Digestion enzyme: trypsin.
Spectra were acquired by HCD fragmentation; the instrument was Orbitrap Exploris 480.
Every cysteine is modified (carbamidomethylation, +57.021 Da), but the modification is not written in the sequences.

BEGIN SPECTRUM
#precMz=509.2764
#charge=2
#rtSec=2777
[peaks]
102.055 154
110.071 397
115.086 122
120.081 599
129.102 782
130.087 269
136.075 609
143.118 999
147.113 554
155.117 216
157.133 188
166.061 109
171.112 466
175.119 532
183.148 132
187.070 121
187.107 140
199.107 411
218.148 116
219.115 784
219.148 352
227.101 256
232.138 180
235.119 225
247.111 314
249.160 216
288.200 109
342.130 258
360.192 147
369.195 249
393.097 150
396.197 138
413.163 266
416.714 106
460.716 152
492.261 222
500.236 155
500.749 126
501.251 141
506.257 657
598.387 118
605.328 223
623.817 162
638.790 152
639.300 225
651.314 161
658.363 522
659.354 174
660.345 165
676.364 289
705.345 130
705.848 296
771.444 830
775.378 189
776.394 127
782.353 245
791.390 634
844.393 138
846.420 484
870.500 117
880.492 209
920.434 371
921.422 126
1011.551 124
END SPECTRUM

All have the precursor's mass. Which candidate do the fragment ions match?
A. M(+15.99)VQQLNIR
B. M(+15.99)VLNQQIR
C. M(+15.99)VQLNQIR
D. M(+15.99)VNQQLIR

B, sequence M(+15.99)VLNQQIR. Ion types: b and y; matched: 5 for A, 7 for B, 5 for C and 5 for D.

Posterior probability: 0.99
Assignments: 771.444 -> y6, 219.115 -> a2, 175.119 -> y1, 658.363 -> y5, 247.111 -> b2, 360.192 -> b3, 870.500 -> y7, 288.200 -> y2